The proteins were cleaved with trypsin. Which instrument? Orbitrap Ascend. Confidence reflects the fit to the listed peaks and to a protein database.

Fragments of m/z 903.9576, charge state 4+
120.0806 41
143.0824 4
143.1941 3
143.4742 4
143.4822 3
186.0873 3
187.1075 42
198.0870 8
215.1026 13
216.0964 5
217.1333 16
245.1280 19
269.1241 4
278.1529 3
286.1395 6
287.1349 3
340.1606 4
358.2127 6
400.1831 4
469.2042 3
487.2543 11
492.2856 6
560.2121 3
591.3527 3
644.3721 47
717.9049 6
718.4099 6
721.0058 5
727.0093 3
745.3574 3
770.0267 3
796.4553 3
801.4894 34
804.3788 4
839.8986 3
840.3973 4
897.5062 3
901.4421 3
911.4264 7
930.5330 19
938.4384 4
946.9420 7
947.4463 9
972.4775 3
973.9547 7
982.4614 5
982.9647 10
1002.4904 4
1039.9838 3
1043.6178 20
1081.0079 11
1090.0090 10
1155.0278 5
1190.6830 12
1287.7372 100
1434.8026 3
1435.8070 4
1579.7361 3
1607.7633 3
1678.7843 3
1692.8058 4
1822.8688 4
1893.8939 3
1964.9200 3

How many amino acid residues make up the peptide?
Length: 32 residues.

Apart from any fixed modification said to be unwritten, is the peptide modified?
Yes, the peptide is modified: carbamidomethylation on C5.

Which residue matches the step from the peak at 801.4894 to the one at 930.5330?
It works out to 129.0436, which fits glutamate (E) (residue mass 129.0426).

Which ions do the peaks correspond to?
| m/z | ion |
|---|---|
| 120.0806 | immonium F |
| 143.0824 | int(AA) |
| 186.0873 | int(AN) |
| 187.1075 | a2+ |
| 198.0870 | int(NT-H2O) |
| 215.1026 | b2+ |
| 216.0964 | int(NT) |
| 217.1333 | int(FP-CO) |
| 245.1280 | int(FP) |
| 269.1241 | int(ANT-H2O) |
| 278.1529 | y2+ |
| 286.1395 | b3+ |
| 287.1349 | int(ANT) |
| 358.2127 | int(PFI) |
| 400.1831 | b4+ |
| 487.2543 | int(PFIE) |
| 492.2856 | y4+ |
| 560.2121 | b5+ |
| 591.3527 | y5+ |
| 644.3721 | y11++ |
| 717.9049 | y12++ |
| 718.4099 | y12++ 13C |
| 801.4894 | y7+ |
| 911.4264 | b16++ |
| 930.5330 | y8+ |
| 938.4384 | b17-NH3++ |
| 946.9420 | b17++ |
| 947.4463 | b17++ 13C |
| 973.9547 | b18-NH3++ |
| 982.4614 | b18++ |
| 982.9647 | b18++ 13C |
| 1043.6178 | y9+ |
| 1081.0079 | b20-H2O++ |
| 1090.0090 | b20++ |
| 1155.0278 | b21-NH3++ |
| 1190.6830 | y10+ |
| 1287.7372 | y11+ |
| 1434.8026 | y12+ |
| 1435.8070 | y12+ 13C |
| 1692.8058 | b15+ |

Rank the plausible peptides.
DVANC(cam)LFTALSHSYLEAANTFPFIEPLVTLMK
Chance of being right: 99%